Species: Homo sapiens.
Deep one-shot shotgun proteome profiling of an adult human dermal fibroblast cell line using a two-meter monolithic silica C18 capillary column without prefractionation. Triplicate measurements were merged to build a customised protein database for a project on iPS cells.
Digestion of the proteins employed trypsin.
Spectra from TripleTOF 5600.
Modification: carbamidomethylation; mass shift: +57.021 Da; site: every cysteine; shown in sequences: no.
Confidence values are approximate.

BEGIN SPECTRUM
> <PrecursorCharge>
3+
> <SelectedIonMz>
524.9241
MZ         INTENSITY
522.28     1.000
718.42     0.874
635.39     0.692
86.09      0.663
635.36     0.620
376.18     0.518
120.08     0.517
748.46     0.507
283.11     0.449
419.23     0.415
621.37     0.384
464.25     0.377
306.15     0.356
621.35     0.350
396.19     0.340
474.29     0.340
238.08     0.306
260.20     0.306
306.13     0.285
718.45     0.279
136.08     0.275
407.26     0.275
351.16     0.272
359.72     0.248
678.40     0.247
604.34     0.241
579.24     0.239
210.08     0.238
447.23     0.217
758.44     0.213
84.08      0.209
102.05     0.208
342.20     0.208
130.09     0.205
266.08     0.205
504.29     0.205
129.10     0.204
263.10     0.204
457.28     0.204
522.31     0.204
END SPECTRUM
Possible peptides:
1) VDYSGGFEPFSVLR, low, 60%
2) anything else, low, 40%
Marked peaks:
m/z 86.09: imm. L/I
m/z 120.08: imm. F
m/z 136.08: imm. Y
m/z 359.72: y6++
m/z 457.28: y4-NH3
m/z 579.24: b6
m/z 604.34: y5-NH3
m/z 621.37: y5
m/z 718.42: y6